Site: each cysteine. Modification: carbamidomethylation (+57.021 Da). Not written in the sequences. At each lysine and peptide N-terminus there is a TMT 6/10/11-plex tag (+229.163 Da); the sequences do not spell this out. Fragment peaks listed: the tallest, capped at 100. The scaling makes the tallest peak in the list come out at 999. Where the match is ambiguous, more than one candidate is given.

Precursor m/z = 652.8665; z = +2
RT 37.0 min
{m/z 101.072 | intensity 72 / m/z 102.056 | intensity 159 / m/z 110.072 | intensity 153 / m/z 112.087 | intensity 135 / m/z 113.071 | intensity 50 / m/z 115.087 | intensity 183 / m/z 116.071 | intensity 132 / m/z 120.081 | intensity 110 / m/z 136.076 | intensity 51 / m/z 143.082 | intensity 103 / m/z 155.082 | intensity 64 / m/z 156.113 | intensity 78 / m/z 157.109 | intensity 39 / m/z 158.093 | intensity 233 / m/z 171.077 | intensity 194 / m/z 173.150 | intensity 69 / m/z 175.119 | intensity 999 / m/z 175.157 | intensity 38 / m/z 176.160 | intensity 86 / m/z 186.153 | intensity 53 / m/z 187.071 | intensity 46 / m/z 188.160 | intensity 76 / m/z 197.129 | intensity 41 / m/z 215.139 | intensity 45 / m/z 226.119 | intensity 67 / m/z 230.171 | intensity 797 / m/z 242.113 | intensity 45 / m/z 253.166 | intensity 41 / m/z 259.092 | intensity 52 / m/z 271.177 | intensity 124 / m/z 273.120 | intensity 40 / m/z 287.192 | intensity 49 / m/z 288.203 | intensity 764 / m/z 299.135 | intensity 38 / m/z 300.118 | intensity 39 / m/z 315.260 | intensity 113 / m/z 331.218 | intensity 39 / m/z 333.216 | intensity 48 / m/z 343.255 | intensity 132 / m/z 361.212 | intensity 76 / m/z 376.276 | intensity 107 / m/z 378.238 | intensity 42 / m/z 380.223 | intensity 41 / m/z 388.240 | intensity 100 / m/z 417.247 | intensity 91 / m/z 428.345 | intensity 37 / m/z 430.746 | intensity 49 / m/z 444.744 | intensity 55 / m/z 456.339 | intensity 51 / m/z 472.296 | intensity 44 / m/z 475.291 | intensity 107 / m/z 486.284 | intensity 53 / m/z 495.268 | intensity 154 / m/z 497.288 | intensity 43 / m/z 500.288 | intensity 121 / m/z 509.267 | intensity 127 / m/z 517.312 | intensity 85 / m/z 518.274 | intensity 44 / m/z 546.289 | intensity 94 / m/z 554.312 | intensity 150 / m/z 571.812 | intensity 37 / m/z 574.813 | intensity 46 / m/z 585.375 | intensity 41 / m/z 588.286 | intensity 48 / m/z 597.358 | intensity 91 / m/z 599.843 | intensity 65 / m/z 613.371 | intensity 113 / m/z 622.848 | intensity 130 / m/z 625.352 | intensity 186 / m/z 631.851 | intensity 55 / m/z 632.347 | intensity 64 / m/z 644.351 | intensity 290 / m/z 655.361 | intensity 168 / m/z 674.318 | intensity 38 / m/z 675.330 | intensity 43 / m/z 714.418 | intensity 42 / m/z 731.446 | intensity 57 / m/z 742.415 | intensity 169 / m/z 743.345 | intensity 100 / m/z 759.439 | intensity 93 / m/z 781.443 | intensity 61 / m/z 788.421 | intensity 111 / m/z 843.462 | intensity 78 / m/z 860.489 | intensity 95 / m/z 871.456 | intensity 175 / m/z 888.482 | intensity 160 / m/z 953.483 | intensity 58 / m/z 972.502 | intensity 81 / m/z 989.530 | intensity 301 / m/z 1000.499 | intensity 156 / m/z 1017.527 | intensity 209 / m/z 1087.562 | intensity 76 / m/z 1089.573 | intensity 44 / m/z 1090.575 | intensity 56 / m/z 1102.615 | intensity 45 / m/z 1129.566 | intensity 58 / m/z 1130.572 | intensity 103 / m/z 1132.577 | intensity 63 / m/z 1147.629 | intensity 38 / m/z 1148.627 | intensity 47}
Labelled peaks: 175.119 y1 +R; 288.203 y2 +I; 417.247 y3 +E; 546.289 y4 +E; 675.330 y5 +E; 788.421 y6 +I; 361.212 b1 +M; 517.312 b2 +R; 759.439 b4 +IE; 380.223 b4(2+); 888.482 b5 +E; 444.744 b5(2+); 1017.527 b6 +E; 509.267 b6(2+); 157.109 y1-H2O; 158.093 y1-NH3; 271.177 y2-NH3; 500.288 b2-NH3; 613.371 b3-NH3; 742.415 b4-NH3; 871.456 b5-NH3; 1000.499 b6-NH3; 333.216 a1; 731.446 a4; 860.489 a5; 989.530 a6; 644.351 precursor-NH3(2+); 102.056 immonium E; 112.087 immonium R-NH3; 230.171 cleaved tag
Proposed peptide: MRIEEEIR [firm, 99%]
Modified residues: only the fixed ones; Calculated monoisotopic mass: 1303.7121 Da; Precursor error: +4.9 ppm; Matched intensity: 53%; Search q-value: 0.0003; From protein: Plectin (Plec, Q9QXS1); Residues: 1593-1600; Neutral mass: 1303.718 Da; Order taken from the database: none

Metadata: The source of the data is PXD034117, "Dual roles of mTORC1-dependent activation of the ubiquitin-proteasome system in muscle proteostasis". The sample material stems from Mus musculus. The sample: material: skeletal muscle. Proteolysis: trypsin. The instrument in this experiment was Q Exactive HF.